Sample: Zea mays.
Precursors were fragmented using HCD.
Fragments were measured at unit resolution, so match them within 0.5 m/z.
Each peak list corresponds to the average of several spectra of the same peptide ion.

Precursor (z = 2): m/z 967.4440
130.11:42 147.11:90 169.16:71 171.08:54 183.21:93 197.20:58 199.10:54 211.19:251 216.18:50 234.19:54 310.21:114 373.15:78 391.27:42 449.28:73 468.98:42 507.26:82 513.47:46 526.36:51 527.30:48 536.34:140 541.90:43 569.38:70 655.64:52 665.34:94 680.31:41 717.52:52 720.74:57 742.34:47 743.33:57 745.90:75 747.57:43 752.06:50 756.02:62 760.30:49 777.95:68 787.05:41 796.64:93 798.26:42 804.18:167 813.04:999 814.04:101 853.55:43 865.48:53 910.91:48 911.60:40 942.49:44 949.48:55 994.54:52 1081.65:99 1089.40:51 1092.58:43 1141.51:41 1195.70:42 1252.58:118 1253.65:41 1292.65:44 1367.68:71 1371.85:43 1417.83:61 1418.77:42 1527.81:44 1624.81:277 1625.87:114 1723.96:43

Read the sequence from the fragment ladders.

Neutral precursor mass: 1932.873 Da, from m/z 967.4440 at charge 2+.

y ions read from the C-terminal end; the starting point is water plus a proton (19.018):
y1 147.11: +128.09 = K/Q
y2 234.19: +87.08 = S
y4 449.28: +215.09 = a gap that could be K/Q + S, or N + T
y5 536.34: +87.06 = S
y6 665.34: +129.00 = E
y8 865.48: +200.14 = a gap that could be A + E, or C + P, or L/I + S, or T + V
y9 994.54: +129.06 = E
y10 1081.65: +87.11 = S
y11 1195.70: +114.05 = N
y12 1252.58: +56.88 = G
y13 1367.68: +115.10 = D
y? 1527.81: +160.13 = a gap that could be C + G
y? 1624.81: +97.00 = P
Whole peptide (MH+) minus the last y ion: 309.07 = a stretch of undetermined residues

For the b series, read from the N-terminus and start from a proton (1.007):
b2 211.19: +210.18 = a gap that could be L/I + P
b3 310.21: +99.02 = V

These steps get as far as <210.18>VP<160.13>DGNSE<200.14>ES<215.09>S(K/Q), leaving the gaps open.

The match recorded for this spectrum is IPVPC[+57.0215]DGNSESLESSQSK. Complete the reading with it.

The gap of 210.18 is IP, calculated 210.137.
The gap of 160.13 is C[+57.0215], calculated 160.031.
The gap of 200.14 is SL, calculated 200.116.
The gap of 215.09 is SQ, calculated 215.091.
Calculated mass 1932.873 Da; observed 1932.873 Da.

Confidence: 99%
Assigned peaks:
ion	m/z
y(1)-NH3	130.11
y(1)	147.11
a(2)	183.21
b(2)	211.19
y(2)-H2O	216.18
y(2)	234.19
b(3)	310.21
y(4)	449.28
y(5)	536.34
y(6)	665.34
y(15)-H2O^2+	804.18
y(15)^2+	813.04
y(8)	865.48
y(17)^2+	910.91
y(9)	994.54
y(10)	1081.65
y(11)	1195.70
y(12)	1252.58
y(12) isotope	1253.65
y(13)	1367.68
y(14)	1527.81
y(15)	1624.81
y(15) isotope	1625.87